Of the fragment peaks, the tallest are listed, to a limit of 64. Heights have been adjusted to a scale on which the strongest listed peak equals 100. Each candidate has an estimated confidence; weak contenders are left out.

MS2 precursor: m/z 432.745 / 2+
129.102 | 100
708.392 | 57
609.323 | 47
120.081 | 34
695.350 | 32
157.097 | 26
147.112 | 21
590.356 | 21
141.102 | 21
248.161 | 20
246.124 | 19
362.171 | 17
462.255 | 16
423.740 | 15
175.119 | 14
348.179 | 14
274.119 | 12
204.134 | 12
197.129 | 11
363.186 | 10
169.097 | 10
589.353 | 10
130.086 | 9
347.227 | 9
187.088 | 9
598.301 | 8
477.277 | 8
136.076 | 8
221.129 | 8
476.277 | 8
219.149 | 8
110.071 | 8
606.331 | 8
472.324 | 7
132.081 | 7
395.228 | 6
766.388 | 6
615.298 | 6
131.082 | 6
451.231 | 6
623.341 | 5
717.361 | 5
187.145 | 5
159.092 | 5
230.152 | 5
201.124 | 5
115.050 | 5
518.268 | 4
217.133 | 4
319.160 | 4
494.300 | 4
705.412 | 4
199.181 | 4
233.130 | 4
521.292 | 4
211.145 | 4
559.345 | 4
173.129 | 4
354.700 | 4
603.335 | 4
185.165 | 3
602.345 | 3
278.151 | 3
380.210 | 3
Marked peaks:
* 147.112 = y1 +K
* 248.161 = y2 +T
* 347.227 = y3 +V
* 462.255 = y4 +D
* 609.323 = y5 +F
* 708.392 = y6 +V
* 354.700 = y6²⁺
* 157.097 = b2 +GV
* 130.086 = y1-NH3
* 230.152 = y2-H2O
* 395.228 = y7-H2O²⁺
* 129.102 = a2
* 423.740 = precursor-H2O²⁺
* 173.129 = internal-VT-CO
* 201.124 = internal-VT
* 362.171 = internal-VFD
* 120.081 = immonium F
Leading candidate: GVVFDVTK (prob. 0.99)
Modified residues: none; Chemical formula: C40H65N9O12; Monoisotopic mass: 863.4753 Da; Matched intensity: 51%; Precursor neutral mass: 863.475 Da; Residues whose order the peaks leave open: G1-V2

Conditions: Organism(s): Scophthalmus maximus. Recorded for this sample: material: liver lipid droplets; time: 48 hours post-injection; treatment: PBS injection (control). Digestion enzyme: trypsin. Instrument used: Q Exactive HF. Fragmentation used: HCD.